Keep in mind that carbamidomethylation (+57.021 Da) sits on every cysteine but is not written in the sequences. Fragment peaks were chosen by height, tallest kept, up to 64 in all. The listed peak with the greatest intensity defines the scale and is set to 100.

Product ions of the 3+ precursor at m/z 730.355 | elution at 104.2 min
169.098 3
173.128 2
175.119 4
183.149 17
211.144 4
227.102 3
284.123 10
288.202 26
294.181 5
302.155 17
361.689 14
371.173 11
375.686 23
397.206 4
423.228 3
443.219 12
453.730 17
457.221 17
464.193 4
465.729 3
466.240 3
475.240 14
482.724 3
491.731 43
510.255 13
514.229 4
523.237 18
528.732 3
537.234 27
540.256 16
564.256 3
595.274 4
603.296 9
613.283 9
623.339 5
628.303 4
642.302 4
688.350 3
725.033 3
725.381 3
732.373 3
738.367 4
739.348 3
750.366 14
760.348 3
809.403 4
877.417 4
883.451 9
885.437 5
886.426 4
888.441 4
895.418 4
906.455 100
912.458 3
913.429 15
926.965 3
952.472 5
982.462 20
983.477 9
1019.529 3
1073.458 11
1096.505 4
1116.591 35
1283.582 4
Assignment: HTVHQFYCPLPADLSEFK
Chance of being right: 0.99
Monoisotopic mass: 2188.0412 Da
From protein: Poly(A)-specific ribonuclease PARN (PARN, O95453)
Position in protein: 295-312
Residues whose order the peaks leave open: H1-H4, P9-L10, S15-E16, F17-K18
Ions assigned:
169.098 3 internal-PA
173.128 2 ?
175.119 4 ?
183.149 17 internal-PL-28
211.144 4 internal-PL
227.102 3 ?
284.123 10 internal-PAD
288.202 26 ?
294.181 5 y(2)
302.155 17 b(5)(2+)
361.689 14 ?
371.173 11 internal-CPL
375.686 23 b(6)(2+)
397.206 4 internal-LPAD
423.228 3 ?
443.219 12 ?
453.730 17 y(8)(2+)
457.221 17 b(7)(2+)
464.193 4 ?
465.729 3 ?
466.240 3 internal-TVHQ
475.240 14 b(4)
482.724 3 ?
491.731 43 ?
510.255 13 y(4)
514.229 4 ?
523.237 18 ?
528.732 3 ?
537.234 27 b(8)(2+)
540.256 16 ?
564.256 3 ?
595.274 4 ?
603.296 9 b(5)
613.283 9 internal-PADLSE
623.339 5 y(5)
628.303 4 ?
642.302 4 b(10)(2+)
688.350 3 ?
725.033 3 ?
725.381 3 ?
732.373 3 ?
738.367 4 y(6)
739.348 3 ?
750.366 14 b(6)
760.348 3 ?
809.403 4 y(7)
877.417 4 ?
883.451 9 ?
885.437 5 a(7)
886.426 4 ?
888.441 4 y(8)-18
895.418 4 b(7)-18
906.455 100 y(8)
912.458 3 ?
913.429 15 b(7)
926.965 3 ?
952.472 5 ?
982.462 20 ?
983.477 9 ?
1019.529 3 ?
1073.458 11 b(8)
1096.505 4 ?
1116.591 35 y(10)
1283.582 4 ?

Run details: The sample was obtained from Homo sapiens. Sample details: strain: K562; treatment: none (nuclear proteome); extract: nuclear extract, FASP digest; method: label-free, SAX fractionation; fraction: SAX pH 4. Precursors were fragmented using HCD.